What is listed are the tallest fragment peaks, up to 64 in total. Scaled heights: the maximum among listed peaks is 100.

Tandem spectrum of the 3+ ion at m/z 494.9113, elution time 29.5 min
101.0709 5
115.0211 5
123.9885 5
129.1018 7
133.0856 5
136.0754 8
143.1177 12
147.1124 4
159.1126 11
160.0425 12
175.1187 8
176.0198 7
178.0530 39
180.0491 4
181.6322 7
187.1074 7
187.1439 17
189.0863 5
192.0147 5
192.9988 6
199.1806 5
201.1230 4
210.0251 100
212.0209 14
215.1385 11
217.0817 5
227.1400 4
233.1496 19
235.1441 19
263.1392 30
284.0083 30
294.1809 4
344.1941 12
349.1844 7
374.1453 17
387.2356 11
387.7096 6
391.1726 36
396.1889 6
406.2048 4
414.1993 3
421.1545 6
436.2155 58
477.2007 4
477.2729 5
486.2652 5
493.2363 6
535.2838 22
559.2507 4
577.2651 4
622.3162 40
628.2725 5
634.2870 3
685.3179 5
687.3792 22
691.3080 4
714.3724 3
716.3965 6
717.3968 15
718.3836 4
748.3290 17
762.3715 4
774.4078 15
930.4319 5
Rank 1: (+57.02)-APSTYGGGLSVSSSR [more likely than not, 75%]; something unlisted [less likely, 25%]
Precursor neutral mass: 1481.712 Da
Fragment ions: y(1) (175.1187), y(3) (349.1844), y(4) (436.2155), y(5) (535.2838), y(6) (622.3162), b(4) (414.1993), b(5) (577.2651), b(6) (634.2870), b(7) (691.3080), b(8) (748.3290), y(7)-18 (717.3968), y(7)-17 (718.3836), y(8)-18 (774.4078), y(8)-18^2 (387.7096), b(4)-18 (396.1889), b(5)-18 (559.2507), b(10)-18 (930.4319), a(1) (101.0709), immonium Y (136.0754)

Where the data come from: In terms of species, the sample is from Mus musculus. Sample details: material: keratinocytes; genotype: Cre-inducible TurboID-MAP3K1 transgenic. The protease here was trypsin. These are HCD spectra acquired on Orbitrap Eclipse.